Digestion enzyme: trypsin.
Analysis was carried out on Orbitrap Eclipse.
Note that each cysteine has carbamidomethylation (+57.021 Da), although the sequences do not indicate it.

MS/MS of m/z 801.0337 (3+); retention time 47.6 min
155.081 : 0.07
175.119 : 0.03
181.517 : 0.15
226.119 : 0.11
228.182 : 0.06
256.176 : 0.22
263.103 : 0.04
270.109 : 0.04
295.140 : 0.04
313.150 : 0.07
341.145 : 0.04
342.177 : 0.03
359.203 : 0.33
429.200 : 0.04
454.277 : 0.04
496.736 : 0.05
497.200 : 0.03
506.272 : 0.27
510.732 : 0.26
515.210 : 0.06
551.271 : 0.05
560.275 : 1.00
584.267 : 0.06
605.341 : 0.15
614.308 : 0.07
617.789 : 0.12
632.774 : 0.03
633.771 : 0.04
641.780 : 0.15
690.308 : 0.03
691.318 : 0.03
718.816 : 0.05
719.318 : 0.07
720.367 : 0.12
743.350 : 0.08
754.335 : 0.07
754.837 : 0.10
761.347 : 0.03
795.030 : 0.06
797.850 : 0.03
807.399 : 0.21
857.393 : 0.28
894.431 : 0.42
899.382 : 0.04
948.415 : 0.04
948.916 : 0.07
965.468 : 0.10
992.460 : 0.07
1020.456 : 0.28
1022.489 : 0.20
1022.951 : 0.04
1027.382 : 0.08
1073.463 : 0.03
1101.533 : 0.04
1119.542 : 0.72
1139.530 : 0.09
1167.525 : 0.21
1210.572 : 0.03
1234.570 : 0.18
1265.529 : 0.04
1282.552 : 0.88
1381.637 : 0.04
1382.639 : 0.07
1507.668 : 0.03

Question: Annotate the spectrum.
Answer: y(1) +R 175.119, y(3) +PS 359.203, y(4) +F 506.272, y(5) +V 605.341, y(6) +D 720.367, y(7) +S 807.399, y(8) +S 894.431, y(9) +A 965.468, y(10) +G 1022.489, y(11) +P 1119.542, y(11)++ 560.275, y(12) +D 1234.570, y(12)++ 617.789, y(13) +F 1381.637, y(13)++ 691.318, y(19)++ 1073.463, b(2) +RV 256.176, b(4) +PT 454.277, b(5) +C 614.308, b(6) +E 743.350, b(7) +N 857.393, b(7)++ 429.200, b(8) +Y 1020.456, b(8)++ 510.732, b(9) +F 1167.525, b(9)++ 584.267, b(10) +D 1282.552, b(10)++ 641.780, b(11)++ +P 690.308, b(12)++ +G 718.816, b(13) +A 1507.668, b(13)++ 754.335, b(14)++ +S 797.850, b(17)++ +SDV 948.415, y(3)-NH3 342.177, y(11)-H2O 1101.533, y(11)-H2O++ 551.271, b(10)-NH3 1265.529, b(10)-H2O++ 632.774, a(2) 228.182, a(8) 992.460, a(9) 1139.530, precursor-H2O+++ 795.030, int PG 155.081, int PGA 226.119, int FD 263.103, int DPG 270.109, int PGAS 313.150, int DPGA 341.145, int PGASSD 515.210, b(12)++ 13C 719.318, b(13)++ 13C 754.837, b(17)++ 13C 948.916, y(13) 13C 1382.639

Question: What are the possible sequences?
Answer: RVPTCENYFDPGASSDVFPSR (prob. 0.99)

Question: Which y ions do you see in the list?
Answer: y1, y3, y4, y5, y6, y7, y8, y9, y10, y11, y12, y13 and y19.

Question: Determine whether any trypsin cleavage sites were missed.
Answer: 1, located after R1.

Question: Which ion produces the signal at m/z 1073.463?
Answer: Peak m/z 1073.463 -> y(19)++: the last 19 residues (PTCENYFDPGASSDVFPSR), charge 2+.

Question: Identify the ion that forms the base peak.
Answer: m/z 560.275, ion y(11)++, the last 11 residues (PGASSDVFPSR), charge 2+.